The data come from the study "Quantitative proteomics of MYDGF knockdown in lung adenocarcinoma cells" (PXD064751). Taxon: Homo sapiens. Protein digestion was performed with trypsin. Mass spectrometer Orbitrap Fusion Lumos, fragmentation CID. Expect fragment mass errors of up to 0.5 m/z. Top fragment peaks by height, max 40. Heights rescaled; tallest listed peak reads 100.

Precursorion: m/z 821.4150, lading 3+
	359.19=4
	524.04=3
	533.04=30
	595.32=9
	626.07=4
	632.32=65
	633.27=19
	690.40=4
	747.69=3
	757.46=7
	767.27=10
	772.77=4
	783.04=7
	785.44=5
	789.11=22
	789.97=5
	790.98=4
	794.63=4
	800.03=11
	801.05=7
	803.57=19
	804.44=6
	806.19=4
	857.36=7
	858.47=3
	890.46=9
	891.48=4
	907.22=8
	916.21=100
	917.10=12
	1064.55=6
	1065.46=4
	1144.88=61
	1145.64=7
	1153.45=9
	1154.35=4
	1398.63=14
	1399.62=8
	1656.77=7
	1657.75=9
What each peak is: y7 (1064.55) | y7 2+ (533.04) | y9 2+ +AD (626.07) | y10 2+ +E (690.40) | y12 2+ +PE (803.57) | y14 2+ +PQ (916.21) | b1 +(+229.16)-E (359.19) | b4 +ASD (632.32) | b6 +PQ (857.36) | b11 (1398.63) | b17 2+ (1144.88) | y14-H2O 2+ (907.22) | b4 isotope (633.27) | b6 isotope (858.47) | b11 isotope (1399.62)
Best candidate: (+229.16)-EASDPQPEEADGGLK(+229.16)SW(+31.99)R (30%)
Neutral mass: 2461.223 Da